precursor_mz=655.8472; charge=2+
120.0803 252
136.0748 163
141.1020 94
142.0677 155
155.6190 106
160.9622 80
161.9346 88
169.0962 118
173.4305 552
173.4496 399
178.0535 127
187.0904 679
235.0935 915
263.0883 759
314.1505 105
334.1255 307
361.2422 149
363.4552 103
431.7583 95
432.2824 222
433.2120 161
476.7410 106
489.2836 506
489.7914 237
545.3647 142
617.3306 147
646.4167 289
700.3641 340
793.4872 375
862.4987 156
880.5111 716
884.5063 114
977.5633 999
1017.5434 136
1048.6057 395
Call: MMAPSFTLATIK
Estimated probability: 0.99
Lower-ranked matches: none close
Bond coverage: 8 of 11; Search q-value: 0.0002; Protein match: Unconventional myosin-VIIa (Myo7a, P97479); Taxon: Mus musculus; Neutral mass: 1309.680 Da
Fragment assignments: 361.2422 -> y3, 432.2824 -> y4, 545.3647 -> y5, 646.4167 -> y6, 793.4872 -> y7, 880.5111 -> y8, 977.5633 -> y9, 489.2836 -> y9^2, 1048.6057 -> y10, 263.0883 -> b2, 334.1255 -> b3, 862.4987 -> y8-18, 431.7583 -> y8-18^2, 235.0935 -> a2, 141.1020 -> int(AP-28), 169.0962 -> int(AP), 617.3306 -> int(PSFTLA), 120.0803 -> imm(F)

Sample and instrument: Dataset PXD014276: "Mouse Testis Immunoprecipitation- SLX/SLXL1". The biological source of the sample is Mus musculus. The sample: material: testis lysate; treatment: SLX/SLXL1 antibody immunoprecipitation. Proteolysis was carried out with trypsin. Peptide fragmentation: HCD.